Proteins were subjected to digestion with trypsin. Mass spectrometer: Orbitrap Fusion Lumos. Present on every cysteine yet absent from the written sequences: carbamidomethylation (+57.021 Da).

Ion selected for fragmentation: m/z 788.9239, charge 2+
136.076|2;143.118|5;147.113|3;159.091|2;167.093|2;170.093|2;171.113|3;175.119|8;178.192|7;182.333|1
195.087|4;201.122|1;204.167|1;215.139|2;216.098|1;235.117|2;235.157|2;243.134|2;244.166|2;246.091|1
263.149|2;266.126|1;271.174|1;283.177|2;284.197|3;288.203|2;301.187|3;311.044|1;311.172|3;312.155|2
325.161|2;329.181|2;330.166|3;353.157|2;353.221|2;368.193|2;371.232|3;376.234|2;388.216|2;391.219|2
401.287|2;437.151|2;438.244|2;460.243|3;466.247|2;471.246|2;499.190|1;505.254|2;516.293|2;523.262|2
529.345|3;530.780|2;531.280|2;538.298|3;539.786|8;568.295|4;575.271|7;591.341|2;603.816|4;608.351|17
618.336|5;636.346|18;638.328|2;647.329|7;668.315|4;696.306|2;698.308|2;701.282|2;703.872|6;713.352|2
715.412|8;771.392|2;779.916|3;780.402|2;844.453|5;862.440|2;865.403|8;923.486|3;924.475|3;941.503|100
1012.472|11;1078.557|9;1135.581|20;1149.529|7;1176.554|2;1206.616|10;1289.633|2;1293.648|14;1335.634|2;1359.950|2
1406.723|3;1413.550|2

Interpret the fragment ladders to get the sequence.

The precursor sits at m/z 788.9239 with charge 2+, so the neutral mass is 1575.833 Da.

Start at 19.018 (water plus a proton) and follow the y series from the C-terminus:
y1 175.119: +156.101 = R
y2 288.203: +113.084 = L/I
y3 401.287: +113.084 = L/I
y4 529.345: +128.058 = Q
y ion 715.412: +186.067 = a mass that would fit W, or A + D, or E + G
y ion 844.453: +129.041 = E
y ion 941.503: +97.050 = P
y ion 1078.557: +137.054 = H
y ion 1135.581: +57.024 = G
y ion 1206.616: +71.035 = A
y ion 1293.648: +87.032 = S
y ion 1406.723: +113.075 = L/I
Last y ion to whole peptide (MH+): 170.12 = a mass that would fit A + V, or G + L/I

Reading the b ions from the N-terminus, with a proton (1.007) as the start:
b2 171.113: +170.106 = a mass that would fit A + V, or G + L/I
b3 284.197: +113.084 = L/I
b4 371.232: +87.035 = S
b ion 636.346: +265.114 = a mass that would fit H + Q
b ion 862.440: +226.094 = a mass that would fit E + P
b ion 1176.554: +314.114 = an unassigned stretch
b ion 1289.633: +113.079 = L/I
From: last b ion; to: whole peptide (MH+ - H2O); difference: 269.20 = a mass that would fit L/I + R

These steps get as far as [gap 170.106]LSAGHPE[gap 186.067]QLLR, leaving the gaps open. L stands for leucine or isoleucine, which have the same mass.

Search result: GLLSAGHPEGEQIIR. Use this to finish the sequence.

170.106 = GL (calculated 170.106)
186.067 = GE (calculated 186.064)
The whole peptide comes to 1575.837 Da, against 1575.833 measured.

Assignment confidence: 0.99
Annotated peaks: 175.119 (y(1)), 288.203 (y(2)), 401.287 (y(3)), 529.345 (y(4)), 715.412 (y(6)), 844.453 (y(7)), 941.503 (y(8)), 1078.557 (y(9)), 539.786 (y(9)^2), 1135.581 (y(10)), 568.295 (y(10)^2), 1206.616 (y(11)), 603.816 (y(11)^2), 1293.648 (y(12)), 647.329 (y(12)^2), 1406.723 (y(13)), 703.872 (y(13)^2), 171.113 (b(2)), 284.197 (b(3)), 371.232 (b(4)), 636.346 (b(7)), 862.440 (b(9)), 1176.554 (b(12)), 1289.633 (b(13)), 271.174 (y(2)-NH3), 923.486 (y(8)-H2O), 924.475 (y(8)-NH3), 530.780 (y(9)-H2O^2), 531.280 (y(9)-NH3^2), 638.328 (y(12)-H2O^2), 353.221 (b(4)-H2O), 618.336 (b(7)-H2O), 143.118 (a(2)), 608.351 (a(7)), 779.916 (prec-H2O^2), 780.402 (prec-NH3^2), 167.093 (int GH-CO), 195.087 (int GH), 201.122 (int LS), 216.098 (int SAG), 235.117 (int HP), 266.126 (int AGH), 329.181 (int LSAG), 353.157 (int SAGH)